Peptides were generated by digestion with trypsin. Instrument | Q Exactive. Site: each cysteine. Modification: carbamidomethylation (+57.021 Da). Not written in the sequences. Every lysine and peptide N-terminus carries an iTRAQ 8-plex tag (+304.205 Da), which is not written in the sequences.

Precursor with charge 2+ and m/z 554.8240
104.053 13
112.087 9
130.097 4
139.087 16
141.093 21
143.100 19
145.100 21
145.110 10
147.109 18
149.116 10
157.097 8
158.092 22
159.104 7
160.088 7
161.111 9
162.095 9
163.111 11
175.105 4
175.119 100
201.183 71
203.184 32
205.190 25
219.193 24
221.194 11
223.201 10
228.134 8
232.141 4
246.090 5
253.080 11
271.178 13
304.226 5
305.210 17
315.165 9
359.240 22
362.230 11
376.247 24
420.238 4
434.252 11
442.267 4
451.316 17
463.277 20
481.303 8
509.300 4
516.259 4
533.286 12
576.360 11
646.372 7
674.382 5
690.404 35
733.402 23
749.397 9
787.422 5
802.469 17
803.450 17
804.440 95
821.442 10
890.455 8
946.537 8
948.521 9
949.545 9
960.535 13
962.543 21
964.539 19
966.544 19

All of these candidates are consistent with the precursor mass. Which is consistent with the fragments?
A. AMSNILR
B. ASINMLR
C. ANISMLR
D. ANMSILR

Candidate B.

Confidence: very strong
What each peak is:
m/z 104.053: Imm-M
m/z 112.087: Imm-R-17
m/z 158.092: y1-17
m/z 175.119: y1
m/z 271.178: y2-17
m/z 305.210: intact tag
m/z 315.165: internal SIN
m/z 376.247: b1
m/z 463.277: b2
m/z 516.259: y4-17
m/z 533.286: y4
m/z 576.360: b3
m/z 646.372: y5
m/z 690.404: b4
m/z 733.402: y6
m/z 803.450: b5-18
m/z 821.442: b5